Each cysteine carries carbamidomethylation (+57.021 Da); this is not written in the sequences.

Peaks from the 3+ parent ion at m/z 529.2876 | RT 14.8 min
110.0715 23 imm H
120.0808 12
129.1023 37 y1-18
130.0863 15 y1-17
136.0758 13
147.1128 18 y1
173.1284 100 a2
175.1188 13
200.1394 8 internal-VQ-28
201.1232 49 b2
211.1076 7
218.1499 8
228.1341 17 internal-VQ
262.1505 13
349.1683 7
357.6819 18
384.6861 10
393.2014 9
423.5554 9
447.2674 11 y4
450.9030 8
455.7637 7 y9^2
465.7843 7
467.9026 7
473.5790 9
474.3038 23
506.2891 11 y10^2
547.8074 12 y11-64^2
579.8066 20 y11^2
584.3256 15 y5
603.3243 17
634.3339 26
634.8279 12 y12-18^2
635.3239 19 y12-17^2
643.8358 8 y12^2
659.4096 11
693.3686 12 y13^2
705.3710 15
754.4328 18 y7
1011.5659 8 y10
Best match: SIVQM[Oxidation]TGVGLHSGRK
Confidence: near certain, 99%
Formula: C66H116N22O21S
Mass error: +0.2 ppm
Cleavages seen: 9 of 14
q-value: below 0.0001
Measured neutral mass: 1584.841 Da

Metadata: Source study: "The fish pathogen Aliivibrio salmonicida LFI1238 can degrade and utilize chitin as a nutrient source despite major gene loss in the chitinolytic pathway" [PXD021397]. This one is from Aliivibrio salmonicida LFI1238. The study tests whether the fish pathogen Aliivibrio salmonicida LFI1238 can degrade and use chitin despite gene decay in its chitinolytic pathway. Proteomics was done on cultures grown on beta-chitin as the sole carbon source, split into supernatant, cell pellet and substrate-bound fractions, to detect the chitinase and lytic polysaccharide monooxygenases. For digestion, trypsin was used. Fragmentation by HCD; spectra measured on Q Exactive.